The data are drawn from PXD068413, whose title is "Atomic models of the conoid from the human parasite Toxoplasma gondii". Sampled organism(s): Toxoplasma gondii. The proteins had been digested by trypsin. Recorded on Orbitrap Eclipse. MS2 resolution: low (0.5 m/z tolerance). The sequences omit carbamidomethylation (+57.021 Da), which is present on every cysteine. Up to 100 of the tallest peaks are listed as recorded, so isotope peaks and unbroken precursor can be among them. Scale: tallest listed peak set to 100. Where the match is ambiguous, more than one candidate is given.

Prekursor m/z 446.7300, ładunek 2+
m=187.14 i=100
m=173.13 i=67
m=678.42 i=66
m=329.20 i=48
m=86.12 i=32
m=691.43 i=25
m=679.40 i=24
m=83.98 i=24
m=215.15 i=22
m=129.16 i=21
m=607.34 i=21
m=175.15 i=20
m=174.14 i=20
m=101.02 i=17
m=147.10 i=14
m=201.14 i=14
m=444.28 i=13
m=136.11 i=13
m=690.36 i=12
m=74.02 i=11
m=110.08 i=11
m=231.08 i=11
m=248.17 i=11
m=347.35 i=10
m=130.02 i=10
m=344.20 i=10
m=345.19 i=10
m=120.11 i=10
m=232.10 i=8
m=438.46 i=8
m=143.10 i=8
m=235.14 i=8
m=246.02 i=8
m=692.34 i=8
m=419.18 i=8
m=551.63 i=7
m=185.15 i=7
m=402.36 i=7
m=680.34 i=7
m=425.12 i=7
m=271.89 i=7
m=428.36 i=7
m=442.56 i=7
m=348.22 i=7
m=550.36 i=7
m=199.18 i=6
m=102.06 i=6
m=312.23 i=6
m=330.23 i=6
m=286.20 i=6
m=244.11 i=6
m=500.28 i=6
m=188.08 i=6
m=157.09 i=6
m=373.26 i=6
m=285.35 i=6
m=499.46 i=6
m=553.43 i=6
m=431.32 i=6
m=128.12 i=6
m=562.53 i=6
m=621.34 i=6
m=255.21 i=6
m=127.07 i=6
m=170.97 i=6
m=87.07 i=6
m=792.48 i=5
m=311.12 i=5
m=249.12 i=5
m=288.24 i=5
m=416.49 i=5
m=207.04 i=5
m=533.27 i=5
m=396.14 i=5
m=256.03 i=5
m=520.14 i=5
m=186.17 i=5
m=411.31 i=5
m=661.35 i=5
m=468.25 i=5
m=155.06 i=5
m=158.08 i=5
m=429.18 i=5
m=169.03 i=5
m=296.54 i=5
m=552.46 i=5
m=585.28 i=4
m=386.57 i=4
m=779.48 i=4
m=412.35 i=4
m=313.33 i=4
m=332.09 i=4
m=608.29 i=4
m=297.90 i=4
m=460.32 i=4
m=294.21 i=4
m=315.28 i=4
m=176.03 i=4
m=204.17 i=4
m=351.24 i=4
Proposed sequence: TLAYDGPR (0.99)
Modified residues: none | Elemental formula: C39H61N11O13 | Error: +0.5 ppm | Share of listed intensity explained: 39% | Bond coverage: 6 of 7 | From protein: Splicing factor U2AF protein (TGME49_308920, A0A125YHH5) | Residues: 664-671 | Organism: Toxoplasma gondii | Observed mass: 891.445 Da
Annotation: 74.02 a1, 86.12 L/I immonium, 136.11 Y immonium, 175.15 y1, 187.14 a2, 215.15 b2, 255.21 y2-NH3, 286.20 b3, 312.23 y3-NH3, 329.20 y3, 431.32 b4-H2O, 444.28 y4, 607.34 y5, 608.29 y5 M+1, 621.34 b6, 661.35 y6-NH3, 678.42 y6, 679.40 y6 M+1, 690.36 a7